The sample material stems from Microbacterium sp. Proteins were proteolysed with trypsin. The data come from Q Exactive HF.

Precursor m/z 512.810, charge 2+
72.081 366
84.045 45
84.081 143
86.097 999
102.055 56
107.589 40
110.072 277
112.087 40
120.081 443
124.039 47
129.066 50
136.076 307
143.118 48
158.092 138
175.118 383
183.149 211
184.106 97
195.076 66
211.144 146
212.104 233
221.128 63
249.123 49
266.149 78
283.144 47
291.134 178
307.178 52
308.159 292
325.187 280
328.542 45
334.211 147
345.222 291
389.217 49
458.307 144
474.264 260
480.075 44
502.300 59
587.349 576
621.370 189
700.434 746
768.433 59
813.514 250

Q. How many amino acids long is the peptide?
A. Residues: 9.

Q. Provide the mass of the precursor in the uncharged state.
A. 1023.605 Da = 2 × (m/z − 1.00728).

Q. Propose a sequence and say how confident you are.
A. NPLILEGLR - 99%

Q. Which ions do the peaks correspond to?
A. [(84.045, "Imm-E-H2O"), (86.097, "Imm-L/I"), (102.055, "Imm-E"), (112.087, "Imm-R-NH3"), (158.092, "y1-NH3"), (175.118, "y1"), (183.149, "internal PL-CO"), (184.106, "a2"), (195.076, "b2-NH3"), (211.144, "internal PL"), (212.104, "b2"), (307.178, "b3-H2O"), (308.159, "b3-NH3"), (325.187, "b3"), (345.222, "y3"), (474.264, "y4"), (587.349, "y5"), (700.434, "y6"), (813.514, "y7")]